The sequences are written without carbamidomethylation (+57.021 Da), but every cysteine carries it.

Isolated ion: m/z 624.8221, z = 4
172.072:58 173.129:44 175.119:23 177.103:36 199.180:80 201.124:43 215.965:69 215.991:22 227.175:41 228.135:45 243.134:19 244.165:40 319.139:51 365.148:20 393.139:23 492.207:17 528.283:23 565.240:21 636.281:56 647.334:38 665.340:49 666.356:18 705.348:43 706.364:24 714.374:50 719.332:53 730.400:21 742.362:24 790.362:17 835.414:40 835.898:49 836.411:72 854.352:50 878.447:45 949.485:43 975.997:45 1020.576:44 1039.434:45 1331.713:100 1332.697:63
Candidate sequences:
  NGFGGIGGDYVKPTALANVHAFYK: 90%
Modifications: none
Elemental formula: C116H170N30O32
Calculated monoisotopic mass: 2495.2597 Da
Mass error: -0.2 ppm
Backbone bonds with an ion: 9 of 23
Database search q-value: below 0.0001
Species: Streptococcus mutans
Measured neutral mass: 2495.259 Da
Stretches of unproven order: N1-G2, G4-I6, G7-V11, P13-L16, N18-V19, A21-K24
Assignments: b2 172.072; int GGI 228.135; b3 319.139; int GGDY 393.139; y4 528.283; y5 665.340; y12^2 666.356; y13^2 730.400; y7 878.447; y8 949.485; y18^2 975.997; y12 1331.713

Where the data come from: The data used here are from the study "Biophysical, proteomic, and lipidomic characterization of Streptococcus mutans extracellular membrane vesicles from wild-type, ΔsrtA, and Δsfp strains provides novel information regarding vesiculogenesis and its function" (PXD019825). Biological source: Streptococcus mutans serotype C. Experimental condition: material: cytoplasmic membrane; medium: Terleckyj defined medium; genotype: srtA deletion. Peptides were produced with trypsin as the protease. What were the spectra measured on? Q Exactive HF.